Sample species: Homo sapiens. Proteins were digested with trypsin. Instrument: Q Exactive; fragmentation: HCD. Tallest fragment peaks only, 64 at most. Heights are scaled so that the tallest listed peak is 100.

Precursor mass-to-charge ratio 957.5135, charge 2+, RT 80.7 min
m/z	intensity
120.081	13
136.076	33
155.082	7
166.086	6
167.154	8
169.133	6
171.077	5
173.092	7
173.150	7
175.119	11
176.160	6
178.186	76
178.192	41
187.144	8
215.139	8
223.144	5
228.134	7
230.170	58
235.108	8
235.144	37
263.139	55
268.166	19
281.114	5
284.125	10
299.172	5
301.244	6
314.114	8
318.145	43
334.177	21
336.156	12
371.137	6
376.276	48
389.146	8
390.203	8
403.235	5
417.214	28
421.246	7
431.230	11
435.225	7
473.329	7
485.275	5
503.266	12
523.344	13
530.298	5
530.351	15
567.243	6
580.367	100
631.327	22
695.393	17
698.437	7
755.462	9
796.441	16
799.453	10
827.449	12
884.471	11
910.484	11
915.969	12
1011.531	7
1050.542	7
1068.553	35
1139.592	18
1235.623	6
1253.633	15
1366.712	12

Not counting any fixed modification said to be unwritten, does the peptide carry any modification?
Yes. To report: a TMT 6/10/11-plex tag on K16.

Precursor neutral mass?
Multiplying (m/z − 1.00728) by 2 gives a neutral mass of 1913.012 Da.

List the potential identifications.
VYATILNAGTNTDGFK(tmt), 0.99

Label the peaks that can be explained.
m/z 120.08: imm. F
m/z 136.08: imm. Y
m/z 155.08: internal AT-H2O
m/z 173.09: internal AT
m/z 187.14: internal TI-CO
m/z 215.14: internal TI
m/z 228.13: internal LN
m/z 230.17: whole tag
m/z 235.11: internal YA
m/z 235.14: a2
m/z 263.14: b2
m/z 299.17: internal LNA
m/z 318.15: internal YAT-H2O
m/z 334.18: b3
m/z 336.16: internal YAT
m/z 376.28: y1
m/z 417.21: b4-H2O
m/z 435.23: b4
m/z 523.34: y2
m/z 530.30: b5-H2O
m/z 580.37: y3
m/z 695.39: y4
m/z 796.44: y5
m/z 910.48: y6
m/z 1011.53: y7
m/z 1050.54: y8-H2O
m/z 1068.55: y8
m/z 1139.59: y9
m/z 1235.62: y10-H2O
m/z 1253.63: y10
m/z 1366.71: y11

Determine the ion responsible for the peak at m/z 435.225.
The identity of the m/z 435.225 peak is b4: the first 4 residues (VYAT), charge 1+.

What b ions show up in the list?
b2, b3 and b4.